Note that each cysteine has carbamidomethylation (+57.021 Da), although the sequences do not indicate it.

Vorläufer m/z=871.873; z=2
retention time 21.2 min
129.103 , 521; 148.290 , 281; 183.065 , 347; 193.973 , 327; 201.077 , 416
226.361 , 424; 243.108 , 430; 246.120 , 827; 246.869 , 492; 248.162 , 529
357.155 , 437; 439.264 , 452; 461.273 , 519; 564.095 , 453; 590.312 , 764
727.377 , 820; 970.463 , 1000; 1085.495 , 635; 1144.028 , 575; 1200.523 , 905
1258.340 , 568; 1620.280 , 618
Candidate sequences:
#1 GGNQWDDGADHENVTK [0.99]
PTMs: none
Molecular formula: C71H103N23O29
Backbone bonds with an ion: 8 of 15
Neutral mass: 1741.731 Da
Stretches of unproven order: G1-Q4, G8-D10, N13-V14, T15-K16
Labelled peaks: 129.10: y1-H2O, 243.11: int NQ, 248.16: y2, 357.16: b4, 461.27: y4, 590.31: y5, 727.38: y6, 970.46: y9, 1085.50: y10, 1200.52: y11

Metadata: The digest was prepared with trypsin. The spectra come from Q Exactive, and fragmentation was by HCD.